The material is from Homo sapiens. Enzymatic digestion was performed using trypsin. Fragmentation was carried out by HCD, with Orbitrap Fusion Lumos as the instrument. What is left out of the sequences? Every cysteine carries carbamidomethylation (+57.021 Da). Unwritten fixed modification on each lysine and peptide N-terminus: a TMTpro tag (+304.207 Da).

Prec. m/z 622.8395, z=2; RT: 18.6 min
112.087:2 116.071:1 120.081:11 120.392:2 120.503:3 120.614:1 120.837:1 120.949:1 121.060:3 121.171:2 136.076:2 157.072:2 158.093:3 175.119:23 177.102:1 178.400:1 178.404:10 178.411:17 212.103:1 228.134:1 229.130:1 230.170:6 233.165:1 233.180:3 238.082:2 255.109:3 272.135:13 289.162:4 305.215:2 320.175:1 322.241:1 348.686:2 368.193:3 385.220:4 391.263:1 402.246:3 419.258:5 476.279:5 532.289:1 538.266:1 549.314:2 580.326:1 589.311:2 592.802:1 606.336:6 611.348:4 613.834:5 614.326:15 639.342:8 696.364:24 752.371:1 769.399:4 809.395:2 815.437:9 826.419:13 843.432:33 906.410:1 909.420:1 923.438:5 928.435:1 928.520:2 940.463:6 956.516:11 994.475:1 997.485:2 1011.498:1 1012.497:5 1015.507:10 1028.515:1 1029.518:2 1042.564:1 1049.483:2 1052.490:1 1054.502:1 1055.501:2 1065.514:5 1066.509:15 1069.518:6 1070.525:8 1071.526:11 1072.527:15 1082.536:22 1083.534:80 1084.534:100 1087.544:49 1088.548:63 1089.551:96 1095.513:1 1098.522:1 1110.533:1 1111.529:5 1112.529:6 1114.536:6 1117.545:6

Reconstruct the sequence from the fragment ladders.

The precursor sits at m/z 622.8395 with charge 2+, so the neutral mass is 1243.664 Da.

y series, C-terminal end first, starting from the mass of water plus a proton (19.018):
y1 175.119: +156.101 = R
y2 289.162: +114.043 = N
y3 402.246: +113.084 = L/I
y4 549.314: +147.068 = F
y5 606.336: +57.022 = G
y6 769.399: +163.063 = Y
y7 826.419: +57.020 = G
MH+ - last y ion: 418.25 = N with the terminal +304.21

From the N-terminus, the b series, with one proton (1.007) as its origin:
b1 419.258: +418.251 = N with the terminal +304.21
b2 476.279: +57.021 = G
b3 639.342: +163.063 = Y
b4 696.364: +57.022 = G
b5 843.432: +147.068 = F
b6 956.516: +113.084 = L/I
From the final b ion to the whole peptide (MH+ minus water): 270.15 = a gap that fits N + R (order open)

NGYGFINR matches; calculated mass 1243.663 Da. The ladders do not distinguish L from I.

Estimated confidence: 99%
Ion assignments: 112.087: immonium R-17 | 120.081: immonium F | 136.076: immonium Y | 158.093: y1-17 | 175.119: y1 | 272.135: y2-17 | 289.162: y2 | 305.215: cleaved tag | 385.220: y3-17 | 391.263: a1 | 402.246: y3 | 419.258: b1 | 476.279: b2 | 532.289: y4-17 | 549.314: y4 | 589.311: y5-17 | 606.336: y5 | 611.348: a3 | 613.834: precursor-18^2+ | 614.326: precursor-17^2+ | 639.342: b3 | 696.364: b4 | 752.371: y6-17 | 769.399: y6 | 809.395: y7-17 | 815.437: a5 | 826.419: y7 | 843.432: b5 | 928.520: a6 | 956.516: b6